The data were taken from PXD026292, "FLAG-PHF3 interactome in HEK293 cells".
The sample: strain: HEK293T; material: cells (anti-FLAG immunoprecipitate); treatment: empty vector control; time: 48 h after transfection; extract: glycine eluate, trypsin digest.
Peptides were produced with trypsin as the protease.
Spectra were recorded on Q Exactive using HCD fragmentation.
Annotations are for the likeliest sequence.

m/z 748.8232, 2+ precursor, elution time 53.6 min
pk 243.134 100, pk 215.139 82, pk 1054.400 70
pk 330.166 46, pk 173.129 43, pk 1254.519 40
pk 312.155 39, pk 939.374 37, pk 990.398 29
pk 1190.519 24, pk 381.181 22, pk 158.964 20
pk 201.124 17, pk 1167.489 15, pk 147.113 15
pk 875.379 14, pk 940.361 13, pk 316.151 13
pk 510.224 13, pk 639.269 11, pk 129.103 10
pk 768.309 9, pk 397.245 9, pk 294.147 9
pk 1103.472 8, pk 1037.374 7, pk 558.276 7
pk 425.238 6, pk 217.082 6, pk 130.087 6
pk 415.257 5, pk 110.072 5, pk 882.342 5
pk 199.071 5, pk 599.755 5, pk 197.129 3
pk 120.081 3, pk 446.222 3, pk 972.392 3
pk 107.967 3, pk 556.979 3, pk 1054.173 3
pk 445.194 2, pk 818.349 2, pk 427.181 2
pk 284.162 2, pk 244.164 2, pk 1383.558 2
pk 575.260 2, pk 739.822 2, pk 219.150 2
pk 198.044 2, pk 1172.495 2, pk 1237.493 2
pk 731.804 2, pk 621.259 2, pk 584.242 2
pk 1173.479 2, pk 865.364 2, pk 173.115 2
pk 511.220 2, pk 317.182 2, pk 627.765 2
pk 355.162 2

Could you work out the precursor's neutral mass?
That works out to 1495.632 Da: (m/z − 1.00728) × 2.

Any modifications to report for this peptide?
Yes, it is modified: oxidation on M12.

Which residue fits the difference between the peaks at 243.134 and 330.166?
That is a gap of 87.032, so it matches serine (S) (residue mass 87.032).

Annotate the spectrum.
[(129.103, "y1-H2O"), (130.087, "y1-NH3"), (147.113, "y1"), (173.129, "SI-CO internal"), (199.071, "ES-H2O internal"), (201.124, "SI internal"), (215.139, "a2"), (217.082, "ES internal"), (243.134, "b2"), (294.147, "y2"), (312.155, "b3-H2O"), (316.151, "SID internal"), (317.182, "y3-CH4SO"), (330.166, "b3"), (381.181, "y3"), (425.238, "b4-H2O"), (445.194, "ESID internal"), (446.222, "y4-CH4SO"), (510.224, "y4"), (558.276, "b5"), (584.242, "y10(2+)"), (621.259, "y5-H2O"), (627.765, "y11(2+)"), (639.269, "y5"), (739.822, "precursor-H2O(2+)"), (768.309, "y6"), (818.349, "y7-CH4SO"), (875.379, "y8-CH4SO"), (882.342, "y7"), (939.374, "y8"), (990.398, "y9-CH4SO"), (1037.374, "y9-NH3"), (1054.400, "y9"), (1167.489, "y10"), (1190.519, "y11-CH4SO"), (1237.493, "y11-NH3"), (1254.519, "y11"), (1383.558, "y12")]

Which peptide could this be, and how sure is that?
LESIDGNEEESM[Oxidation]K (confident, 99%)

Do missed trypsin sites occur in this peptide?
It has none.

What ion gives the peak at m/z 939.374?
Identity of m/z 939.374: y8 - the last 8 residues (GNEEESMK), charge 1+.